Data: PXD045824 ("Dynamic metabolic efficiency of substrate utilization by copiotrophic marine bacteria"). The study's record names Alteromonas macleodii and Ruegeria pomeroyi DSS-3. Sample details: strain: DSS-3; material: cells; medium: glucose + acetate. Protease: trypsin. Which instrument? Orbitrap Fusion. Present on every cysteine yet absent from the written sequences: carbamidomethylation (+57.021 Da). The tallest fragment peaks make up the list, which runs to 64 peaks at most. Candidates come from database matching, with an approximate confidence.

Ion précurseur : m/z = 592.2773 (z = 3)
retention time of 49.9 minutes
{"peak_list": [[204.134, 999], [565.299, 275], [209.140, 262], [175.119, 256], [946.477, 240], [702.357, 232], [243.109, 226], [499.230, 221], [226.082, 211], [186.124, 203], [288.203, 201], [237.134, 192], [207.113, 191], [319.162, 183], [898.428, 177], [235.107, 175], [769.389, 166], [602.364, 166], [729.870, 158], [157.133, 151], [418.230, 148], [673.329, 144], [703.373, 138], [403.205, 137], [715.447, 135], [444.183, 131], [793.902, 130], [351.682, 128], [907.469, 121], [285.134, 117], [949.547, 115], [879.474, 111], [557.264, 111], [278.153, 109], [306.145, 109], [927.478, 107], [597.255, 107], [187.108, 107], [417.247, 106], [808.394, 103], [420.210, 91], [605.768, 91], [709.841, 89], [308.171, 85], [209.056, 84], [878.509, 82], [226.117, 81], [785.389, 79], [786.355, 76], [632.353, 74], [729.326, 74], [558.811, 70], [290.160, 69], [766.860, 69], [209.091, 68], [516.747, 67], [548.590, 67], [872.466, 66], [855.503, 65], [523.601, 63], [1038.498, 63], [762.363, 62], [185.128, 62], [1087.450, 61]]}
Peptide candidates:
1) NQNKEECGIHFVDGK: 0.99
Matched intensity: 38%; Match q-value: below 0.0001; Organism: Ruegeria pomeroyi
Ions assigned:
| m/z | ion |
|---|---|
| 186.124 | y2-H2O |
| 187.108 | y2-NH3 |
| 204.134 | y2 |
| 226.082 | b2-NH3 |
| 243.109 | b2 |
| 308.171 | int(GIH) |
| 319.162 | y3 |
| 351.682 | y6++ |
| 418.230 | y4 |
| 499.230 | int(HFVD) |
| 516.747 | y9++ |
| 565.299 | y5 |
| 605.768 | b10++ |
| 702.357 | y6 |
| 709.841 | y12++ |
| 766.860 | y13++ |
| 786.355 | b13++ |
| 872.466 | y8 |
Probable co-eluting peptide: RGDDLPPGVMK [z=2] - y2 278.153, b4 444.183, b8 808.394, b9 907.469, b10 1038.498